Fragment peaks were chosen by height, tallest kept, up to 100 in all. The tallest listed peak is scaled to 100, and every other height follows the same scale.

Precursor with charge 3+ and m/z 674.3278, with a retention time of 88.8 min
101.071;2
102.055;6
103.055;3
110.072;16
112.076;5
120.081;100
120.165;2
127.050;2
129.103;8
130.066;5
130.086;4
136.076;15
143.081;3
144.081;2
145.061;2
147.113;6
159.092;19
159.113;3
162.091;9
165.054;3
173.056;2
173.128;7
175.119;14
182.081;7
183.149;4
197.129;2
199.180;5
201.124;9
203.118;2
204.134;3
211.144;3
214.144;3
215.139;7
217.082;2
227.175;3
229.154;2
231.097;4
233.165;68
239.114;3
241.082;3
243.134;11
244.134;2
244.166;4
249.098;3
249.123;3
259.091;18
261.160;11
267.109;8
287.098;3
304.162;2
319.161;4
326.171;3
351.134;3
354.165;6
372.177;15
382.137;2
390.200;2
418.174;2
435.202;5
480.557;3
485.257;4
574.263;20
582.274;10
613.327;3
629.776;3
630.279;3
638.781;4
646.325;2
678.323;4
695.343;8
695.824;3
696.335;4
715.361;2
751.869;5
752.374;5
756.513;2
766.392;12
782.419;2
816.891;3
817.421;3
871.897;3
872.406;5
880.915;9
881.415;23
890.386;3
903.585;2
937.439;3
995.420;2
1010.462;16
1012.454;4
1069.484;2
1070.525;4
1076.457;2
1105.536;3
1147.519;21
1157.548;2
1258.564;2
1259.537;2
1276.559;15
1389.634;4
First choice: FIEELIEHEDALFMER
ID confidence: 0.99
Alternatives: n/a
Mods: none
Molecular formula: C91H137N21O29S
Calculated monoisotopic mass: 2019.9612 Da
Precursor mass error: +0.2 ppm
Intensity explained: 68%
Bond coverage: 13 of 15
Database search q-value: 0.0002
Protein match: JIL-1 anchoring and stabilizing protein, isoform A (Jasper, Q9VAA9)
Location: 306-321
Protein's organism: Drosophila melanogaster
Residues whose order the peaks leave open: F1-I2, A11-L12
Peaks accounted for: imm. E 102.055; imm. H 110.072; imm. F 120.081; y1 175.119; internal LI-CO 199.180; internal IE-CO 215.139; internal LI 227.175; internal EE-CO 231.097; a2 233.165; internal EH-CO 239.114; internal EE-H2O 241.082; internal IE 243.134; internal EH-H2O 249.098; internal EE 259.091; b2 261.160; internal EH 267.109; y2 304.162; internal IEE-H2O 354.165; internal IEE 372.177; internal HED 382.137; b3 390.200; y3-NH3 418.174; y3 435.202; internal IEEL 485.257; y9 2+ 574.263; y4 582.274; y10-H2O 2+ 629.776; y10-NH3 2+ 630.279; y10 2+ 638.781; y5-NH3 678.323; y12 2+ 751.869; y12 2+ iso1 752.374; y6 766.392; y14-H2O 2+ 871.897; y14-NH3 2+ 872.406; y14 2+ 880.915; y7 881.415; y8 1010.462; y9 1147.519; y10-H2O 1258.564; y10-NH3 1259.537; y10 1276.559; y11 1389.634

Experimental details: Taxon: Drosophila melanogaster. Proteolytic enzyme: trypsin. Fragmentation: HCD; instrument: Q Exactive.